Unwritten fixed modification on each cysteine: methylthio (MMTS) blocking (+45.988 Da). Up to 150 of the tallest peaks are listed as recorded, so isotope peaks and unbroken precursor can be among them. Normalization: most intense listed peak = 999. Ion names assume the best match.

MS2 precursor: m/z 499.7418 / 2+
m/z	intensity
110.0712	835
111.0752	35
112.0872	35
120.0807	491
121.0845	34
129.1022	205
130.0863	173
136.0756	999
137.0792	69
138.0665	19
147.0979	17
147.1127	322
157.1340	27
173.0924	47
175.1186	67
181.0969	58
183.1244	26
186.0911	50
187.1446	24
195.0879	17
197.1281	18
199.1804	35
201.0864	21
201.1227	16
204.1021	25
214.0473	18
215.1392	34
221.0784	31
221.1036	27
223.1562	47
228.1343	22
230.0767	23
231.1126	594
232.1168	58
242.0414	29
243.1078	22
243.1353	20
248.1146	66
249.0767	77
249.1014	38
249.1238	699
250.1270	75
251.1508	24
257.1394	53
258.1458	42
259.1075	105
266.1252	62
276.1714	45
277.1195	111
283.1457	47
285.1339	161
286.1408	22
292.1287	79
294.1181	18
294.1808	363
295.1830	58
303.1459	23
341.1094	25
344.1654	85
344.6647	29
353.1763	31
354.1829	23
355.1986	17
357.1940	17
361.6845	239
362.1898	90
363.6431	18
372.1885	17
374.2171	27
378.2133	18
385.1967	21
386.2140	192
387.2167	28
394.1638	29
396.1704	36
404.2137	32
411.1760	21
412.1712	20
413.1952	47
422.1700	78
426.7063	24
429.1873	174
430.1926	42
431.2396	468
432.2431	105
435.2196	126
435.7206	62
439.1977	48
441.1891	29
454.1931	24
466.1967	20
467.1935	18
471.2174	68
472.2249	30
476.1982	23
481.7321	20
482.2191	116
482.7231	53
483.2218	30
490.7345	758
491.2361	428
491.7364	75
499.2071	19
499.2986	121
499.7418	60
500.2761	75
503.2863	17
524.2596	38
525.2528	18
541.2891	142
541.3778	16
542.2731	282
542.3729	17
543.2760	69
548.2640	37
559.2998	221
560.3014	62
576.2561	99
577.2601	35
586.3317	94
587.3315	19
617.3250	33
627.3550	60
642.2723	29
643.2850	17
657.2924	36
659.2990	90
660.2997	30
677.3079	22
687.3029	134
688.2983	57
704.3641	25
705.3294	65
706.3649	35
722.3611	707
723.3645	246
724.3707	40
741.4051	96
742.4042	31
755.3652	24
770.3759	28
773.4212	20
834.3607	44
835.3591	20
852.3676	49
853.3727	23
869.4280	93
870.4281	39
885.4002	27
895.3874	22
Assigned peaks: [(147.1127, "y1"), (294.1808, "y2"), (431.2396, "y3"), (559.2998, "y4"), (722.3611, "y5"), (361.6845, "y5^2"), (869.4280, "y6"), (435.2196, "y6^2"), (277.1195, "b2"), (852.3676, "b6"), (129.1022, "y1-H2O"), (130.0863, "y1-NH3"), (276.1714, "y2-H2O"), (541.2891, "y4-H2O"), (542.2731, "y4-NH3"), (705.3294, "y5-NH3"), (426.7063, "y6-NH3^2"), (259.1075, "b2-H2O"), (422.1700, "b3-H2O"), (834.3607, "b6-H2O"), (249.1238, "a2"), (490.7345, "prec-H2O^2"), (499.7418, "prec^2"), (257.1394, "int(HF-CO)"), (266.1252, "int(QH)"), (285.1339, "int(HF)"), (292.1287, "int(YQ)"), (413.1952, "int(QHF)"), (429.1873, "int(YQH)"), (439.1977, "int(FYQ)"), (576.2561, "int(FYQH)"), (110.0712, "imm(H)"), (120.0807, "imm(F)"), (136.0756, "imm(Y)"), (111.0752, "imm(H) iso1"), (121.0845, "imm(F) iso1"), (137.0792, "imm(Y) iso1"), (250.1270, "a2 iso1"), (295.1830, "y2 iso1"), (362.1898, "y5^2 iso1"), (430.1926, "int(YQH) iso1"), (432.2431, "y3 iso1"), (435.7206, "y6^2 iso1"), (491.2361, "prec-H2O^2 iso1"), (491.7364, "prec-H2O^2 iso2"), (543.2760, "y4-NH3 iso1"), (560.3014, "y4 iso1"), (577.2601, "int(FYQH) iso1"), (723.3645, "y5 iso1"), (724.3707, "y5 iso2"), (835.3591, "b6-H2O iso1"), (853.3727, "b6 iso1"), (870.4281, "y6 iso1")]
Likeliest peptide: EFYQHFK [99%]
Mods: none; Formula: C49H63N11O12; Monoisotopic mass: 997.4658 Da; Precursor mass error: +3.3 ppm; Share of listed intensity explained: 71%; Cleavages seen: 6 of 6; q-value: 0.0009; From protein: 24-hydroxycholesterol 7-alpha-hydroxylase (Cyp39a1, A6JJ27); Order not fixed by the main ion series: none

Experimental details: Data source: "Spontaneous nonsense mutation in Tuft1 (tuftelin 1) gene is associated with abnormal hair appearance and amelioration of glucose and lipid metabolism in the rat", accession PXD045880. Species: Rattus norvegicus. Recorded for this sample: strain: BXH6 recombinant inbred; material: liver; genotype: Tuft1 nonsense mutant. Peptides were generated by digestion with trypsin. The spectra come from Orbitrap Exploris 480, and fragmentation was by HCD.